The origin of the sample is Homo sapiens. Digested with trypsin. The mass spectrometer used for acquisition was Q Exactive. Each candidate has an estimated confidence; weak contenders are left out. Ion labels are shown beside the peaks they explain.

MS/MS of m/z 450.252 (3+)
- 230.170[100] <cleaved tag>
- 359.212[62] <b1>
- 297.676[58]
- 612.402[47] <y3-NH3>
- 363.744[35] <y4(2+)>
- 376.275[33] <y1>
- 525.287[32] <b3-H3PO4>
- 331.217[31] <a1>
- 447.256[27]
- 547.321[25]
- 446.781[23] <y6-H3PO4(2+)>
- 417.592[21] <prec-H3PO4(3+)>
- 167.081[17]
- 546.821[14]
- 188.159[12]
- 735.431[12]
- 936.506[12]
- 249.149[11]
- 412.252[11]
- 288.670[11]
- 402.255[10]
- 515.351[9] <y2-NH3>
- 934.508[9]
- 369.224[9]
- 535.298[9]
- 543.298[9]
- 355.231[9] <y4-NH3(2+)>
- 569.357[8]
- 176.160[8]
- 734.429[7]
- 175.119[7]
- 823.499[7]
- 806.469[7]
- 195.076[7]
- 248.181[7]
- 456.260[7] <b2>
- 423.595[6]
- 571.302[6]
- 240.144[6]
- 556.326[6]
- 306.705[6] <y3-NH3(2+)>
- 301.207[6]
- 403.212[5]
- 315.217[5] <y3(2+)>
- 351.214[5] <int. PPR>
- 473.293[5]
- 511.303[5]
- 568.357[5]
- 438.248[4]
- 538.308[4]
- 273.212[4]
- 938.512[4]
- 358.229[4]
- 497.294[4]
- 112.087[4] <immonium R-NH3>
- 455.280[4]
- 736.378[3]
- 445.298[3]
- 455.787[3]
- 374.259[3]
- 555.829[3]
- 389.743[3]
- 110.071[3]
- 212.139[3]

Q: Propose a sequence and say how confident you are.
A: [TMT6plex]-EPS[Phospho]PPRK[TMT6plex], 0.99